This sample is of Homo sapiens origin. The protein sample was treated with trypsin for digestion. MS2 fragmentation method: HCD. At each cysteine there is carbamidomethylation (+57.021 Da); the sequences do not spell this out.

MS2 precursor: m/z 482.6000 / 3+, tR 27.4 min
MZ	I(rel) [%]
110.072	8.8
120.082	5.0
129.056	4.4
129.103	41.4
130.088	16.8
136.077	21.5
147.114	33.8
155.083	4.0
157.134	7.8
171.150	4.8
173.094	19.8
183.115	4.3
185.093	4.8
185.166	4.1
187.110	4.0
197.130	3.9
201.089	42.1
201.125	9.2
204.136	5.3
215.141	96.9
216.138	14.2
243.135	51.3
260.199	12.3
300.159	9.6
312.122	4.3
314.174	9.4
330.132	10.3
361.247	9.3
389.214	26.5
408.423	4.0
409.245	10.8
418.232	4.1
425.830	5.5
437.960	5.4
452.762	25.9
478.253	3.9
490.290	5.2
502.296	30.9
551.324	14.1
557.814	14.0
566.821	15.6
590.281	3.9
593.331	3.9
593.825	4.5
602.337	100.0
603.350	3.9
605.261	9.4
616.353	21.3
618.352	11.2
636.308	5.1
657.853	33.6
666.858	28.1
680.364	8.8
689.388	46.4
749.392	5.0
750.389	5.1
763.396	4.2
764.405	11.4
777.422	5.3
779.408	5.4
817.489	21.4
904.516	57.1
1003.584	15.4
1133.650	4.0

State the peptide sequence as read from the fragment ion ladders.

Taking the precursor at m/z 482.6000 with its charge of 3+, we get a neutral mass of 1444.778 Da.

In the y series, reading runs from the C-terminus and begins at water plus a proton (19.018):
y1 147.114: +128.096 = K
y2 260.199: +113.085 = L/I
y3 361.247: +101.048 = T
y4 490.290: +129.043 = E
y5 618.352: +128.062 = Q
y6 689.388: +71.036 = A
y7 817.489: +128.101 = K
y8 904.516: +87.027 = S
y9 1003.584: +99.068 = V
Delta (MH+ - last y): 442.20 = a stretch that the mass alone does not identify

b ladder as read from the N-terminus, with a proton (1.007) as the base:
b2 243.135: +242.128 = maybe E + L/I, or K + N; order not shown
b3 314.174: +71.039 = A

Given the precursor mass, the b ion at 314.174 and the y ion at 1003.584 break bonds that are 129.03 apart: E

Reading, N- to C-terminus: <gap 242.128>AEVSKAQETLK (unresolved stretches are given as masses). Mass does not tell L from I, so L stands for either.

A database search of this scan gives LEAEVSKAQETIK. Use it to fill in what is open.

- LE: calculated 242.127, observed 242.128
Calculated mass 1444.777 Da; observed 1444.778 Da.

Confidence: 90%
Marked peaks: 602.337 y11^2; 215.141 a2; 904.516 y8; 243.135 b2; 689.388 y6; 201.089 int. EA; 129.103 y1-18; 147.114 y1; 657.853 y12-18^2; 502.296 y9^2; 666.858 y12^2; 452.762 y8^2; 817.489 y7; 173.094 int. EA-28; 130.088 y1-17; 566.821 y10^2; 1003.584 y9; 216.138 int. SK; 557.814 y10-18^2; 260.199 y2; 618.352 y5; 409.245 y7^2; 330.132 int. EAE; 300.159 int. AEV; 314.174 b3; 361.247 y3; 490.290 y4; 593.825 y11-17^2; 312.122 int. EAE-18; 187.110 int. VS; 593.331 y11-18^2